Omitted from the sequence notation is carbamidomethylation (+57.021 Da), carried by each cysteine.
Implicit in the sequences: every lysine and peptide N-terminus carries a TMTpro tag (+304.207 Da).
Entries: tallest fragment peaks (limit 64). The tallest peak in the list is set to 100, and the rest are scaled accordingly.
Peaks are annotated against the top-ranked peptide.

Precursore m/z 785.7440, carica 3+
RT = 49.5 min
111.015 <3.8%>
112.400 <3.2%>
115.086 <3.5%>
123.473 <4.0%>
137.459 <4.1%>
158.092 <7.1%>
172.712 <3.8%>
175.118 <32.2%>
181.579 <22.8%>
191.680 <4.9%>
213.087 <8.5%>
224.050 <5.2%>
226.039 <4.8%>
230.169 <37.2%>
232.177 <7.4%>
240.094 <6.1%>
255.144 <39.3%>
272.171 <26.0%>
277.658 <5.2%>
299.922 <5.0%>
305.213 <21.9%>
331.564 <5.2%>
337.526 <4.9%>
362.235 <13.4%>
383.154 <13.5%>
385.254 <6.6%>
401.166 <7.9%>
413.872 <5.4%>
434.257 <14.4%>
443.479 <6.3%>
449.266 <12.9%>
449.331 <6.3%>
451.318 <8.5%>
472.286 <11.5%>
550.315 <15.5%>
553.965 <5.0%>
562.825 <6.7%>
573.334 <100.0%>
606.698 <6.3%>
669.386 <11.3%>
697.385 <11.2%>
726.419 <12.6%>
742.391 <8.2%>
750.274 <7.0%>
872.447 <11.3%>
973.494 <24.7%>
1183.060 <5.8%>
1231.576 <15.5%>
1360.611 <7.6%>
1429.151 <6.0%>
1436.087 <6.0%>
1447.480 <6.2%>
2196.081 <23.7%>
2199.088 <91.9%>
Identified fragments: 175.118 -> y1, 272.171 -> y2, 385.254 -> y3, 472.286 -> y4, 573.334 -> y5, 872.447 -> y8, 973.494 -> y9, 1231.576 -> y11, 1360.611 -> y12, 434.257 -> b1, 562.825 -> b4^2, 742.391 -> b7^2, 158.092 -> y1-17, 255.144 -> y2-17, 213.087 -> int(PD), 401.166 -> int(TSPD), 305.213 -> whole tag
Candidate: EKEEEETSPDTSIPR (99%)
Modifications: only the fixed ones
Elemental formula: C87[13C]14H165N21[15N]4O38
Bonds covered: 10 of 14
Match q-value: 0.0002
Protein: Rho guanine nucleotide exchange factor 5 (Arhgef5, E9Q7D5)
Position in protein: 162-176
Protein's organism: Mus musculus
Measured neutral mass: 2354.210 Da
Order not fixed by the main ion series: K2-E3, S8-D10

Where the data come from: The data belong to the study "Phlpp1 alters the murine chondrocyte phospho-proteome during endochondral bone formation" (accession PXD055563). This one is from Mus musculus. The proteins underwent trypsin digestion. Acquisition instrument: Orbitrap Fusion Lumos.